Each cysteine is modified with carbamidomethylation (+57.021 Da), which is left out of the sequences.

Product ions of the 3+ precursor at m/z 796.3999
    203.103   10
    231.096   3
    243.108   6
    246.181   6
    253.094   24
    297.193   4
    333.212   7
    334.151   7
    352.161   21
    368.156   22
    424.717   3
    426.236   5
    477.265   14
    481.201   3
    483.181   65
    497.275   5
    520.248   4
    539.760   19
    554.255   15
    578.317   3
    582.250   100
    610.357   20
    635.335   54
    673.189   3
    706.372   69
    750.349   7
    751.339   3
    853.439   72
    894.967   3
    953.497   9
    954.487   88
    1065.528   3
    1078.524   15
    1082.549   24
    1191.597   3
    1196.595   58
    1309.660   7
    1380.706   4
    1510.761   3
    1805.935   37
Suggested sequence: TEHDVPAKEAINQTFAGTGSSVK, high
PTMs: none; Theoretical neutral mass: 2386.1765 Da; Precursor mass error: +0.6 ppm; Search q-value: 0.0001; Protein: Putative 4Fe-4S ferredoxin iron-sulfur binding domain protein (NVIE_023810, A0A060HU55); Protein positions: 91-113; Species: Nitrososphaera viennensis; Order taken from the database: T1-E2, P6-E9, G19-S20, V22-K23
Peak annotations: 246.181 y2, 333.212 y3, 477.265 y5, 578.317 y6, 635.335 y7, 706.372 y8, 853.439 y9, 954.487 y10, 1082.549 y11, 1196.595 y12, 1309.660 y13, 1380.706 y14, 1805.935 y18, 231.096 b2, 368.156 b3, 483.181 b4, 582.250 b5, 1078.524 b10, 539.760 b10++, 1191.597 b11, 1065.528 y11-NH3, 894.967 y18-NH3++, 203.103 a2, 554.255 a5, 243.108 internal NQ, 253.094 internal HD, 297.193 internal PAK, 352.161 internal HDV, 426.236 internal PAKE, 481.201 internal EHDV, 610.357 internal PAKEAI

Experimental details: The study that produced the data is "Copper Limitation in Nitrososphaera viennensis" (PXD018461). The specimen is from Nitrososphaera viennensis EN76. Conditions of this sample: strain: EN76; material: cells; treatment: copper limitation (TETA chelator); time: 13 days; extract: TRIzol protein extract. enzyme=trypsin. The data come from Q Exactive Plus. Peaks come from MaxQuant's processed lists, in which most multiply charged fragments are given as 1+.